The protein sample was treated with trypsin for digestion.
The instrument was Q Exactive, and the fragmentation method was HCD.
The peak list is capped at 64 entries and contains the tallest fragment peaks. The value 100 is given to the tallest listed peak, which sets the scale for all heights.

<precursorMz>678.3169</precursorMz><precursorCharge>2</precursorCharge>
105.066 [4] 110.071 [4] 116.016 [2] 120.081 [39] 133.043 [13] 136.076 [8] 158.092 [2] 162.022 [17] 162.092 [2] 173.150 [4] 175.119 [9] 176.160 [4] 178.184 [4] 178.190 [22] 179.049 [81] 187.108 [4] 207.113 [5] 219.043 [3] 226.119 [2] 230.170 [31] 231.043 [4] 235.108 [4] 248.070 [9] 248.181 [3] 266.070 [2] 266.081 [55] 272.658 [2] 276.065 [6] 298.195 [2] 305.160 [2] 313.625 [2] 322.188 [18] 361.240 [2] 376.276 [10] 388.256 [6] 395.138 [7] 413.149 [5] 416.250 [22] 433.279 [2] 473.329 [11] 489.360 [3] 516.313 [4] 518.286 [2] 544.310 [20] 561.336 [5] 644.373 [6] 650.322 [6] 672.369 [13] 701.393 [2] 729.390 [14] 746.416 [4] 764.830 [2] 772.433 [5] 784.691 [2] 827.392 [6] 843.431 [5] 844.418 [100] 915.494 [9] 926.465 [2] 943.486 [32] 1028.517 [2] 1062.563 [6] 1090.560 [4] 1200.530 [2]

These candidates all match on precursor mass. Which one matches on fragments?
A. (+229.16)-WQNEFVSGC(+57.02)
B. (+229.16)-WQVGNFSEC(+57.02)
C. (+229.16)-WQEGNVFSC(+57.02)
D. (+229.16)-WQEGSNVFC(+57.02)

Answer: C
The number of matched b and y ions is 3 for A, 3 for B, 8 for C and 3 for D.

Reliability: 99%
Fragment annotation:
179.05: y1+
266.08: y2+
413.15: y3+
416.25: b1+
544.31: b2+
844.42: b5+
943.49: b6+
1090.56: b7+
248.07: y2-H2O+
395.14: y3-H2O+
827.39: b5-NH3+
926.47: b6-NH3+
388.26: a1+
516.31: a2+
915.49: a6+
1062.56: a7+
207.11: FS-CO internal
235.11: FS internal
120.08: imm. F
133.04: imm. C(cam)
230.17: whole tag